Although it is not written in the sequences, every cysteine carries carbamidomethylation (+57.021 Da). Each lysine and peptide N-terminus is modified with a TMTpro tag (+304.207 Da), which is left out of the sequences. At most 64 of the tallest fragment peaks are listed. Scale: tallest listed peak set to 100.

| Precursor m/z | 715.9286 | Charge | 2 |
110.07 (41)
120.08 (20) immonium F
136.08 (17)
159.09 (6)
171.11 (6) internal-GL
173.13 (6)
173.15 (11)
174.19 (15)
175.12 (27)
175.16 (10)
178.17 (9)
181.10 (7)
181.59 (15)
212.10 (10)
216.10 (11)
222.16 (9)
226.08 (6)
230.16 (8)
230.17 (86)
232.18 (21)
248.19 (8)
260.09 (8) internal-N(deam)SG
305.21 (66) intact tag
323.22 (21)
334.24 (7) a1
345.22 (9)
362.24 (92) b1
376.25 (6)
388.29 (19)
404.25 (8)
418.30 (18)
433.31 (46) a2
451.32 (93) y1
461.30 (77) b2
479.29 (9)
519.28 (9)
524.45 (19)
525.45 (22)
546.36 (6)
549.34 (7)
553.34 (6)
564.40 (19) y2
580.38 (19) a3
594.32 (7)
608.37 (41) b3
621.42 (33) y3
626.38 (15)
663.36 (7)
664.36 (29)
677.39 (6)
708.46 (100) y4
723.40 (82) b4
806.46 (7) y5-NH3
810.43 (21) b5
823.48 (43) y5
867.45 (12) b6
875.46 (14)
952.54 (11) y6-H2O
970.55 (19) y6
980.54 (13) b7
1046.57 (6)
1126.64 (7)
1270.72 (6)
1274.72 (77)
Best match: GVFN(deam)SGLK (99%)
Formula: C53[13C]14H109N11[15N]4O18
Matched intensity: 56%
Bonds covered: 7 of 7
From protein: Succinate--CoA ligase [GDP-forming] subunit beta, mitochondrial (Suclg2, Q9Z2I8)
Observed mass: 1429.843 Da
Order taken from the database: none

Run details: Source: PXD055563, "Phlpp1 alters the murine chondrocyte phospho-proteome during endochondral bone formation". Species: Mus musculus. Proteins were digested with trypsin. Mass spectrometer: Orbitrap Fusion Lumos.